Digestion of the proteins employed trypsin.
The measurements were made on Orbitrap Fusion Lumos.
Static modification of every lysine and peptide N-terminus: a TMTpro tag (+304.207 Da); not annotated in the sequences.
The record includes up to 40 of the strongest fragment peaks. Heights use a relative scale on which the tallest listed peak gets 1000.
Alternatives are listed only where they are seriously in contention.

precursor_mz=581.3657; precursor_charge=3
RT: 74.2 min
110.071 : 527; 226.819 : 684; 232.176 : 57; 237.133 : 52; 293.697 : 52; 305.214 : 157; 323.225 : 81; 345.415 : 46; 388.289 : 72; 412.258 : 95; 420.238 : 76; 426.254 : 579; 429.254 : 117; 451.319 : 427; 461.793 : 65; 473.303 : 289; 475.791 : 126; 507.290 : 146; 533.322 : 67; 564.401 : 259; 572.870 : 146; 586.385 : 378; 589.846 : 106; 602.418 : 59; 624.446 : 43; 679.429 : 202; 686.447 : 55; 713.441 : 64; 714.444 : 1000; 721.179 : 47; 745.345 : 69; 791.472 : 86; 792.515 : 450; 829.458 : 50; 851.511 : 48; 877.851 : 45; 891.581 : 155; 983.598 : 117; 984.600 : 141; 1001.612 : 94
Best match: PAIQHVLDLK
Conf.: 50%
Alternative assignments: PALQHVLDLK 50%
Leucine and isoleucine cannot be told apart here.
Peak annotations, assuming the first: 110.071 is imm H | 237.133 is internal HV | 305.214 is intact tag | 426.254 is b5^2 | 451.319 is y1 | 473.303 is b2 | 475.791 is b6^2 | 564.401 is y2 | 586.385 is b3 | 589.846 is b8^2 | 679.429 is y3 | 686.447 is a4 | 714.444 is b4 | 792.515 is y4 | 851.511 is b5 | 891.581 is y5